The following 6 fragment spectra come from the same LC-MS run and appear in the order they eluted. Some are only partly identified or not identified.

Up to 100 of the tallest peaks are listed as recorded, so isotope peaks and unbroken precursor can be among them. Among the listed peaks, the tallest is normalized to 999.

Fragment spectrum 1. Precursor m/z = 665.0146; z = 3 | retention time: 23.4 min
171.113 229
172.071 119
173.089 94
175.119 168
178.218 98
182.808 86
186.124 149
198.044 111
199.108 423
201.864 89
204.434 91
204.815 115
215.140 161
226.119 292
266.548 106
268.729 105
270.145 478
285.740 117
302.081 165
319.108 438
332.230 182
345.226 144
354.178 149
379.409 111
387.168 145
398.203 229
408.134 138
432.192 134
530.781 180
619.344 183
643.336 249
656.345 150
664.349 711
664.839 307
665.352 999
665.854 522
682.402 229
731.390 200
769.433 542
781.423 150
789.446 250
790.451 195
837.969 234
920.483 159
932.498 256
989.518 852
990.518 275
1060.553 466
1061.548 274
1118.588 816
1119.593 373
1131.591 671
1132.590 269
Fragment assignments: y3 (332.230) | y6 (619.344) | y8 (789.446) | y9 (920.483) | y11 (1118.588) | y14++ (731.390) | b2 (172.071) | b3 (319.108) | b4 (432.192) | b3-NH3 (302.081) | int(PTMG) (387.168) | y8 M+1 (790.451) | y11 M+1 (1119.593)
Assignment: GNM[+15.9949]LVTNKPTMGITADGKK via the M+1 peak
Reliability: high, 99%
Calculated mass: 1991.0180 Da

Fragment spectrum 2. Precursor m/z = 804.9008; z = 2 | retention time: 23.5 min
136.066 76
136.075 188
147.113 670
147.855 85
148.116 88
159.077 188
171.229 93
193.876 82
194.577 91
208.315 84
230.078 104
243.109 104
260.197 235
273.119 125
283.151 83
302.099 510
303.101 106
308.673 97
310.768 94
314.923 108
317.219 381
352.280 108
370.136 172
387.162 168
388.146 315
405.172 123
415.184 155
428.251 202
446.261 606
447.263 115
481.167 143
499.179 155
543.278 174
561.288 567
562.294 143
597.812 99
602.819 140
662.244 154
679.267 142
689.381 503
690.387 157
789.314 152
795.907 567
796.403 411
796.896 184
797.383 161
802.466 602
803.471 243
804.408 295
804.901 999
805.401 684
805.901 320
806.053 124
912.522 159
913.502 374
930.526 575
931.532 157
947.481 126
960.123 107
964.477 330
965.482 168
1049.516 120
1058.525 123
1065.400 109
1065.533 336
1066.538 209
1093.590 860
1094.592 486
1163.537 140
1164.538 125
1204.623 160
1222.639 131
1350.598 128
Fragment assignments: y1 (147.113) | y2 (260.197) | y3 (317.219) | y4 (446.261) | y5 (561.288) | y6 (689.381) | y7 (802.466) | y8 (930.526) | y9 (1093.590) | b2 (159.077) | b3 (273.119) | b4 (388.146) | b6 (679.267) | b10 (1163.537) | y4-H2O (428.251) | y5-H2O (543.278) | y8-H2O (912.522) | y8-NH3 (913.502) | y10-NH3 (1204.623) | y10-NH3++ (602.819) | b4-H2O (370.136) | b5-NH3 (499.179) | b6-NH3 (662.244) | b7-H2O (789.314) | prec++ (804.901) | int(NN[+0.9840]) (230.078) | int(DEG) (302.099) | int(DEGI) (415.184) | Imm-Y (136.075) | y1 M+1 (148.116) | int(DEG) M+1 (303.101) | y4 M+1 (447.263) | y5 M+1 (562.294) | y6 M+1 (690.387) | y7 M+1 (803.471) | prec++ M+1 (805.401) | prec++ M+2 (805.901) | y8 M+1 (931.532) | y9 M+1 (1094.592) | b10 M+1 (1164.538)
Assignment: TGNN[+0.9840]QYQLKDEGIK
Reliability: medium, 75%
Next best: TGNNQ[+0.9840]YQLKDEGIK (very low, 20%)

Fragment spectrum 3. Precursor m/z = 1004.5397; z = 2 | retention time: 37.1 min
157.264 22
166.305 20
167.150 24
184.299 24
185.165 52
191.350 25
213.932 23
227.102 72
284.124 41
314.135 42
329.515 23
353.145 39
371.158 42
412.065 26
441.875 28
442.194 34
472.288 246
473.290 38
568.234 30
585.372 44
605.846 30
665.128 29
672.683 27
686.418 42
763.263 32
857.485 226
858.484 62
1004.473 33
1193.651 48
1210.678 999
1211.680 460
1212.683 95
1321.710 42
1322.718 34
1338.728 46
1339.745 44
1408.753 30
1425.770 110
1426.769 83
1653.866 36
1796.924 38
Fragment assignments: y4 (472.288) | y5 (585.372) | y6 (686.418) | y8 (857.485) | y11 (1210.678) | y11++ (605.846) | y12 (1338.728) | y13 (1425.770) | y11-NH3 (1193.651) | y12-NH3 (1321.710) | y13-NH3 (1408.753) | a2 (185.165) | int(PE) (227.102) | int(GPE) (284.124) | int(PES) (314.135) | int(SGPE) (371.158) | int(PESQ) (442.194) | y4 M+1 (473.290) | y8 M+1 (858.484) | y11 M+1 (1211.680) | y11 M+2 (1212.683) | y12-NH3 M+1 (1322.718) | y13 M+1 (1426.769)
Assignment: LVSGPESQPE[+14.0157]IGNTLPLSR
Reliability: low, 40%

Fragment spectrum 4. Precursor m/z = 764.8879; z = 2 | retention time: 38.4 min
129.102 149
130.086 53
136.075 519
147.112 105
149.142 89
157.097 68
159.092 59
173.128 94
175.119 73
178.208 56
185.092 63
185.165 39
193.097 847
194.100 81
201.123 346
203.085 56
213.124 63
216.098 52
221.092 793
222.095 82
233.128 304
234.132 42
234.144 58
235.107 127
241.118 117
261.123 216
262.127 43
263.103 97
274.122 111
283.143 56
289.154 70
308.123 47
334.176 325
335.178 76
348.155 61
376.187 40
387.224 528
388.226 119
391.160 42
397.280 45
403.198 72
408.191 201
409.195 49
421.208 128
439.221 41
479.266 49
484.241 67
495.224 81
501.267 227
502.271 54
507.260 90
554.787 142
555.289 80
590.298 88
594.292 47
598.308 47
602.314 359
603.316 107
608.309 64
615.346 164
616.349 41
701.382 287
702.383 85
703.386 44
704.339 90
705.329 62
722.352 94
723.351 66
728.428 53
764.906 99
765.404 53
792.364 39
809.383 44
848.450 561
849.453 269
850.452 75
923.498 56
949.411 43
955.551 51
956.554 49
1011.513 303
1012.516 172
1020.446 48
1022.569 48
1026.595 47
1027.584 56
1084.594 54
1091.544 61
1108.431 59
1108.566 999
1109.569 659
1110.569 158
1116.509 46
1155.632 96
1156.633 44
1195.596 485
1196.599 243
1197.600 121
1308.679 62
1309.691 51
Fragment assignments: y1 (147.112) | y3 (387.224) | y4 (501.267) | y5 (602.314) | y6 (701.382) | y7 (848.450) | y8 (1011.513) | y9 (1108.566) | y9++ (554.787) | y10 (1195.596) | y10++ (598.308) | y11 (1308.679) | b2 (221.092) | b3 (334.176) | b4 (421.208) | y1-H2O (129.102) | y1-NH3 (130.086) | y4-NH3 (484.241) | y9-NH3 (1091.544) | b4-H2O (403.198) | a2 (193.097) | int(SP-CO) (157.097) | int(LS-CO) (173.128) | int(SP) (185.092) | int(LS) (201.123) | int(PE[+14.0157]-CO) (213.124) | int(TN) (216.098) | int(PY-CO) (233.128) | int(PE[+14.0157]) (241.118) | int(PY) (261.123) | int(SPY) (348.155) | int(PYF) (408.191) | int(SPYF) (495.224) | int(PYFV) (507.260) | int(PYFVT) (608.309) | int(PYFVTN) (722.352) | Imm-Y (136.075) | a2 M+1 (194.100) | b2 M+1 (222.095) | int(PY-CO) M+1 (234.132) | int(PY) M+1 (262.127) | b3 M+1 (335.178) | y3 M+1 (388.226) | int(PYF) M+1 (409.195) | y4 M+1 (502.271) | y9++ M+1 (555.289) | y5 M+1 (603.316) | y6 M+1 (702.383) | y6 M+2 (703.386) | int(PYFVTN) M+1 (723.351) | y7 M+1 (849.453) | y7 M+2 (850.452) | y8 M+1 (1012.516) | y9 M+1 (1109.569) | y9 M+2 (1110.569) | y10 M+1 (1196.599) | y10 M+2 (1197.600) | y11 M+1 (1309.691)
Assignment: GYLSPYFVTNPE[+14.0157]K
Reliability: fairly high, 90%
Calculated mass: 1527.7609 Da

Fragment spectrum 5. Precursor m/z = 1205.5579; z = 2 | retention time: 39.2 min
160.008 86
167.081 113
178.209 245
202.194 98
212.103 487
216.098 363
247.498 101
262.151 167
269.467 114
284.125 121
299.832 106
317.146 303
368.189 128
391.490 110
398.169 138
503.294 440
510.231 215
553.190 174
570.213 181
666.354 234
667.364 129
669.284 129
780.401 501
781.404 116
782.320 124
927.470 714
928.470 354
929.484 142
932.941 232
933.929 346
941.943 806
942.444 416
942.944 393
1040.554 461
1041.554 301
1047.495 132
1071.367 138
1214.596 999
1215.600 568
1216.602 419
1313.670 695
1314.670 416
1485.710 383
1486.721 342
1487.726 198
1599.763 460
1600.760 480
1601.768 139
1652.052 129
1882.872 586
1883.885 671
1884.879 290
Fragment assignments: y2 (262.151) | y5 (503.294) | y6 (666.354) | y7 (780.401) | y8 (927.470) | y9 (1040.554) | y10 (1214.596) | y11 (1313.670) | y13 (1485.710) | y14 (1599.763) | y17 (1882.872) | y17++ (941.943) | y19++ (1047.495) | b2 (216.098) | b3 (317.146) | y17-H2O++ (932.941) | b5-H2O (510.231) | int(PN) (212.103) | int(PGE) (284.125) | int(NPGE) (398.169) | int(PGENGD) (570.213) | y7 M+1 (781.404) | y8 M+1 (928.470) | y17++ M+1 (942.444) | y17++ M+2 (942.944) | y9 M+1 (1041.554) | y10 M+1 (1215.600) | y10 M+2 (1216.602) | y11 M+1 (1314.670) | y13 M+1 (1486.721) | y13 M+2 (1487.726) | y14 M+1 (1600.760) | y14 M+2 (1601.768) | y17 M+1 (1883.885) | y17 M+2 (1884.879)
Assignment: TNTPNPGENGDVC[+71.0371]IFNYGALSR
Reliability: fairly high, 90%
Calculated mass: 2409.1019 Da

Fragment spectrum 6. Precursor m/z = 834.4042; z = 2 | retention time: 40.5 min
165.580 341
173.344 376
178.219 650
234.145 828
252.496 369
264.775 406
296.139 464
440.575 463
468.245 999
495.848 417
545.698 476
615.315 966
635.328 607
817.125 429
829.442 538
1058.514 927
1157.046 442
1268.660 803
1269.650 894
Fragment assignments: y2 (234.145) | y4 (468.245) | y5 (615.315) | y7 (829.442) | y9 (1058.514) | y11 (1268.660)
Assignment: GNNNPIDNTIFSFSK
Reliability: fairly high, 90%
Calculated mass: 1666.7951 Da

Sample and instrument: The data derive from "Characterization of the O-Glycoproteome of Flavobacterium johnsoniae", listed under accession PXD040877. Origin (species): Flavobacterium johnsoniae UW101. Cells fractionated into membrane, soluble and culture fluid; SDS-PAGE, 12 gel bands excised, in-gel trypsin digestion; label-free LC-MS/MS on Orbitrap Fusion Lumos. Conditions of this sample: strain: UW101; extract: SDS-PAGE gel bands, trypsin digest. Enzyme: trypsin. MS/MS acquired on Orbitrap Fusion Lumos.